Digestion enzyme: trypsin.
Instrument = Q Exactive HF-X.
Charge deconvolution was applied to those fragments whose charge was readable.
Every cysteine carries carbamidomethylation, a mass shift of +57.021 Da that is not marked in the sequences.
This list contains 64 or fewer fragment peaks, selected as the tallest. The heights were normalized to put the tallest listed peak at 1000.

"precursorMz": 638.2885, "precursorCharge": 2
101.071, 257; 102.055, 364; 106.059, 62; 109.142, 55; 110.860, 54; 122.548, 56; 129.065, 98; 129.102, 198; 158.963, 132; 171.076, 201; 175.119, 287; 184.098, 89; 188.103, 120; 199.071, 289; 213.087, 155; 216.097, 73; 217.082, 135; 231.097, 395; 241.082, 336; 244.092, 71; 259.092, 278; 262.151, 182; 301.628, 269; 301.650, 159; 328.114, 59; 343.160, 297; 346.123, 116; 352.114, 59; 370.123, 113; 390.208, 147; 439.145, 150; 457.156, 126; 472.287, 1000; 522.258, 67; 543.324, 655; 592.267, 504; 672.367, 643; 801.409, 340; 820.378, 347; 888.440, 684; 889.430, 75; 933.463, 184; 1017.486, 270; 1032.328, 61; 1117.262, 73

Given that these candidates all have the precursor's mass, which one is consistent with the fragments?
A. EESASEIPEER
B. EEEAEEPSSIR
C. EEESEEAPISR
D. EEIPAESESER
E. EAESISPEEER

C, peptide EEESEEAPISR. Looking at matched b and y ions, we get 4 for A, 4 for B, 9 for C, 3 for D and 1 for E.

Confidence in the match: very high, 99%
Peaks accounted for: 102.055 (a1+), 175.119 (y1+), 199.071 (int. ES-H2O), 217.082 (int. ES), 231.097 (a2+), 241.082 (b2-H2O+), 259.092 (b2+), 262.151 (y2+), 328.114 (int. EES-H2O), 346.123 (int. EES), 370.123 (b3-H2O+), 457.156 (b4-H2O+), 472.287 (y4+), 543.324 (y5+), 672.367 (y6+), 801.409 (y7+), 888.440 (y8+), 1017.486 (y9+)